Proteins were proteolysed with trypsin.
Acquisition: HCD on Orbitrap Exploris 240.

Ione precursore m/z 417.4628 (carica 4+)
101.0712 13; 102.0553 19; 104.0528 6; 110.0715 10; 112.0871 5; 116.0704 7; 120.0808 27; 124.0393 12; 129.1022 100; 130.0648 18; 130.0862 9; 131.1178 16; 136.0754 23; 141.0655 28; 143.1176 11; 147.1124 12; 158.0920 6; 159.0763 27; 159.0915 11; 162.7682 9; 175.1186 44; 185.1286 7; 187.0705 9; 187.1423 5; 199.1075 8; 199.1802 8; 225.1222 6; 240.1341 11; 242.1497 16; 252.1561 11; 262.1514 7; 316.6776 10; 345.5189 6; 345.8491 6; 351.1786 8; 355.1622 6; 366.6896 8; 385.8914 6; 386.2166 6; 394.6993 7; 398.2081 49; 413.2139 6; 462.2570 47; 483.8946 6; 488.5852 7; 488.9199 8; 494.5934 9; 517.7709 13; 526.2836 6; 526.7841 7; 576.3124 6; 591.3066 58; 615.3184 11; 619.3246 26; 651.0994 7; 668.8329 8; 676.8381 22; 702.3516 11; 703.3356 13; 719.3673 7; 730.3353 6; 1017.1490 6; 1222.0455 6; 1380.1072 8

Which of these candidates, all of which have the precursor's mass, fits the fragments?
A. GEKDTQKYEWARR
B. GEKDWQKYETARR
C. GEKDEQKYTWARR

B
The counts of b and y ions that match are 5 for A, 10 for B and 5 for C.

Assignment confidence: very high, 99%
Assignments:
| m/z | ion |
|---|---|
| 101.0712 | immonium Q |
| 102.0553 | immonium E |
| 112.0871 | immonium R-NH3 |
| 136.0754 | immonium Y |
| 158.0920 | y1-NH3+ |
| 159.0763 | a2+ |
| 159.0915 | immonium W |
| 175.1186 | y1+ |
| 187.0705 | b2+ |
| 252.1561 | y4++ |
| 316.6776 | y5++ |
| 398.2081 | y6++ |
| 413.2139 | y9+++ |
| 462.2570 | y7++ |
| 517.7709 | y8-NH3++ |
| 526.2836 | y8++ |
| 526.7841 | y8++ isotope |
| 615.3184 | y5-NH3+ |
| 619.3246 | y9++ |
| 676.8381 | y10++ |